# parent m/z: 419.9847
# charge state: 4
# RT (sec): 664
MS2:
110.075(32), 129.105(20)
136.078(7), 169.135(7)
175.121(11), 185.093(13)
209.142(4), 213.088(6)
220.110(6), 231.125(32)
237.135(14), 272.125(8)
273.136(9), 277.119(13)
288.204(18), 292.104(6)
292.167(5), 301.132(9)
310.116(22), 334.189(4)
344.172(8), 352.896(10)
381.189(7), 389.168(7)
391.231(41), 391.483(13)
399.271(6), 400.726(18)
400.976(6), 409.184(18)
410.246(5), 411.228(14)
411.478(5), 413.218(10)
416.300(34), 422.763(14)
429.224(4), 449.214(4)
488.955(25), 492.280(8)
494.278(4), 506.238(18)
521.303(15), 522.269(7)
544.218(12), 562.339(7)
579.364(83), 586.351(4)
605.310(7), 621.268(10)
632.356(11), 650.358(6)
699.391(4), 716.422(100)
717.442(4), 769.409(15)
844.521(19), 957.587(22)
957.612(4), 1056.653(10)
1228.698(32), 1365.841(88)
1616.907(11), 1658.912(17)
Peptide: DPVHGDVIKHYKIR 99%
Mods: none
Chemical formula: C76H121N23O20
Intensity explained: 56%
Cleavages seen: 11 of 13
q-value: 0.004
Observed mass: 1675.910 Da
Fragment assignments: 175.121 is y1 +R, 288.204 is y2 +I, 416.300 is y3 +K, 579.364 is y4 +Y, 716.422 is y5 +H, 844.521 is y6 +K, 422.763 is y6++, 352.896 is y8+++ +VI, 586.351 is y9++ +D, 410.246 is y10+++ +G, 488.955 is y12+++ +VH, 521.303 is y13+++ +P, 391.231 is y13++++, 213.088 is b2 +DP, 449.214 is b4 +VH, 506.238 is b5 +G, 621.268 is b6 +D, 399.271 is y3-NH3, 562.339 is y4-NH3, 699.391 is y5-NH3, 185.093 is a2, 209.142 is internal VH-CO, 237.135 is internal VH, 272.125 is internal GDV, 273.136 is internal HY-CO, 292.167 is internal YK, 301.132 is internal HY, 310.116 is internal HGD, 334.189 is internal PVH, 409.184 is internal VHGD, 429.224 is internal KHY, 605.310 is internal PVHGDV, 136.078 is imm. Y, 391.483 is y13++++ isotope

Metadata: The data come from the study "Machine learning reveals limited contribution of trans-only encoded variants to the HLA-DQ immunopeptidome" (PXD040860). The sample derives from Homo sapiens. Sample conditions: run type: fraction series; strain: IHW09100; material: HLA-homozygous B lymphoblastoid cells; medium: RPMI with 15% fetal bovine serum and sodium pyruvate; extract: HLA-DQ-bound peptides (SPVL3 antibody affinity eluate); fraction: RP-HPLC fraction 17. The peptides were analyzed without enzymatic digestion. Mass spectrometer used: TripleTOF 5600.